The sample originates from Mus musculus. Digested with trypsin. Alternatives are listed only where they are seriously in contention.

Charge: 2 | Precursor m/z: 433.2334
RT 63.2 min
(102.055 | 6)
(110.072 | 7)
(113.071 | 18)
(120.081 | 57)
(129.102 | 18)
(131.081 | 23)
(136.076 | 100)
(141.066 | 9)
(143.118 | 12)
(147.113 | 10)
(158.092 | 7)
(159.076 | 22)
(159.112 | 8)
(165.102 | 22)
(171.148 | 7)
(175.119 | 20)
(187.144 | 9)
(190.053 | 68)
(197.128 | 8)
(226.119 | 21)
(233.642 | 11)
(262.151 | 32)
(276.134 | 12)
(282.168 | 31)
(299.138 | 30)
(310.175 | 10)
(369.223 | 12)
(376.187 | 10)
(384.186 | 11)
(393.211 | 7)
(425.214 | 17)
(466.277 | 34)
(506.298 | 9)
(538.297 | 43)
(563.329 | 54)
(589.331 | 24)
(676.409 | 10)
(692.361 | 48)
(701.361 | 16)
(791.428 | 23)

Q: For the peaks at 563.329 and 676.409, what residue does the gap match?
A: Here the gap is 113.080, a match for leucine or isoleucine (L/I) with its residue mass of 113.084.

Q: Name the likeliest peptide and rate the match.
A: [Acetyl]-M[Oxidation]LPPPPR
Assignment confidence: 99%
Close rivals: nothing close

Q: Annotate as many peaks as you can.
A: b(1) at 190.053; y(5) at 563.329; y(4) at 466.277; y(5) 2+ at 282.168; y(1) at 175.119; y(3) at 369.223; y(4) 2+ at 233.642; y(6) at 676.409; y(1)-NH3 at 158.092

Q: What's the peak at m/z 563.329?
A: What appears at m/z 563.329 is y(5), namely the last 5 residues (PPPPR), charge 1+.

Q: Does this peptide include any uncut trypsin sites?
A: Zero missed sites.

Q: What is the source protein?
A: MARVEL domain-containing protein 1 (Marveld1, Q7TQJ1), residues 1 to 7.